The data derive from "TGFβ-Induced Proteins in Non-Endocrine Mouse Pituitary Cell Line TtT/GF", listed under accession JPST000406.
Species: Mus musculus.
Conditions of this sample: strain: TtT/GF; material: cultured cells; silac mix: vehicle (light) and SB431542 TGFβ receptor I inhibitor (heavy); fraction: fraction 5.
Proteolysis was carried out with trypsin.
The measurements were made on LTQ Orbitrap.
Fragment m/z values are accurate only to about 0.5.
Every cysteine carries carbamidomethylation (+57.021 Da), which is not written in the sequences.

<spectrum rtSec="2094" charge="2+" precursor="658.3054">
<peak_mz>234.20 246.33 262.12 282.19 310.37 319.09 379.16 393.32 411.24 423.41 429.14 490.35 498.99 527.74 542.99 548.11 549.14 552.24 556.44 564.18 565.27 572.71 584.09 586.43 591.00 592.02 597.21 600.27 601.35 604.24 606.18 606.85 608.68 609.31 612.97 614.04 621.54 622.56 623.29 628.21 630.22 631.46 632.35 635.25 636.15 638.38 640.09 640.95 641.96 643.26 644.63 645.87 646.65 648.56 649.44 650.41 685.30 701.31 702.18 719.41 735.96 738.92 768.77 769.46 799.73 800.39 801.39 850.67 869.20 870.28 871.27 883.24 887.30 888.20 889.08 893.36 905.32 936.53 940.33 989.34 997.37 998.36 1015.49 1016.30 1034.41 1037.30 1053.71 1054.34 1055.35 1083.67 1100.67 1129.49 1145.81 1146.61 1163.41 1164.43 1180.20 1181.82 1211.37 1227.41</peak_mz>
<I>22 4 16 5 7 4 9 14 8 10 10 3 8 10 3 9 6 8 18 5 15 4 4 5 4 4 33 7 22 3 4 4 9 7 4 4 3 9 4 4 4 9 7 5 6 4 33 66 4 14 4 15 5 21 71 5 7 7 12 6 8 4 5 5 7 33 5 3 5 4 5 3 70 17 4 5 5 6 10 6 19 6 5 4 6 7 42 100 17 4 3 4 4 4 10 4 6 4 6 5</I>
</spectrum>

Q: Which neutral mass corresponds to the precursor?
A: A neutral mass of 1314.596 Da follows from (m/z − 1.00728) × 2.

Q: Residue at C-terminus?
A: K = lysine.

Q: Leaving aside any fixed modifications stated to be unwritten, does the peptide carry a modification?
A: Yes. Reportable: a heavy SILAC label on K12.

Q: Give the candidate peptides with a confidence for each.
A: NFGGGNTAWEEK(+6.02) 99%

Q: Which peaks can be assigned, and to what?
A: 262.12 b2, 282.19 y2, 319.09 b3, 411.24 y3, 527.74 y10^2+, 597.21 y4, 601.35 y11^2+, 630.22 b7-H2O, 649.44 parent-H2O^2+, 701.31 b8-H2O, 702.18 b8-NH3, 887.30 b9-H2O, 888.20 b9-H2O M+1, 905.32 b9, 940.33 y8, 997.37 y9, 998.36 y9 M+1, 1034.41 b10, 1054.34 y10, 1055.35 y10 M+1, 1163.41 b11, 1164.43 b11 M+1

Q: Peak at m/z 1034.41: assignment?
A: The ion observed at m/z 1034.41 is b10. It represents the first 10 residues (NFGGGNTAWE), charge 1+.

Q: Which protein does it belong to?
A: Protein disulfide isomerase Creld2 (Creld2, Q9CYA0), residues 50 to 61.

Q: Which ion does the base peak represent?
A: That peak, m/z 1054.34, is y10: the last 10 residues (GGGNTAWEEK), charge 1+.